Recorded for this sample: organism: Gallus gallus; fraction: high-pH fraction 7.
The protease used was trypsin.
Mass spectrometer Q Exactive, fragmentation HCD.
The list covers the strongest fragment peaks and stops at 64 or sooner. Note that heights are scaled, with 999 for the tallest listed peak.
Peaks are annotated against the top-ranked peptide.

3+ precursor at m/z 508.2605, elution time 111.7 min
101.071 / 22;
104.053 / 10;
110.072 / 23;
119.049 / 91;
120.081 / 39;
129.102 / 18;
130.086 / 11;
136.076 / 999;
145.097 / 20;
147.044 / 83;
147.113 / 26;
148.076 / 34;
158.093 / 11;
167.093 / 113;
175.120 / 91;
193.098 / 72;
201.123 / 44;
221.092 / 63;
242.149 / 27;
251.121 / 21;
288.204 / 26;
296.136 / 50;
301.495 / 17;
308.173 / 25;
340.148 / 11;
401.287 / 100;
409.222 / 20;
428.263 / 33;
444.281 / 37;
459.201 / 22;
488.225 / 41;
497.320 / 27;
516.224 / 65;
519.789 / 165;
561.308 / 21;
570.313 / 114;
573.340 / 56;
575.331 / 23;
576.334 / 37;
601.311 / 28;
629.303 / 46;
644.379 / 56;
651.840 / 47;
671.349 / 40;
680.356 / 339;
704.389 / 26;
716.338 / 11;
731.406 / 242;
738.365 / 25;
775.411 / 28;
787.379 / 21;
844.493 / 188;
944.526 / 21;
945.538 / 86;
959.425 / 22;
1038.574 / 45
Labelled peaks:
immonium Y: 136.076
y12++: 680.356
y7: 731.406
y8: 844.493
y9++: 519.789
y10++: 570.313
y3: 401.287
y1: 175.120
a2: 193.098
internal GYTH(+57.02): 516.224
b2: 221.092
y6: 644.379
y5: 573.340
internal TH(+57.02): 296.136
y11++: 651.840
y9: 1038.574
internal LS: 201.123
y12-H2O++: 671.349
y2: 288.204
internal H(+57.02)L: 308.173
immonium H: 110.072
internal YTH(+57.02): 459.201
y10-H2O++: 561.308
internal TH(+57.02)L: 409.222
b5++: 340.148
y1-NH3: 158.093
Top candidate: YGYTH(+57.02)LSAGDLLR
Chance of being right: 90%
Mods: carbamidomethylation on H5; Formula: C68H103N19O21; Precursor mass error: +1.4 ppm; Bond coverage: 11 of 12; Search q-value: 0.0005; Measured neutral mass: 1521.760 Da; Residues the ladder does not order: G9-D10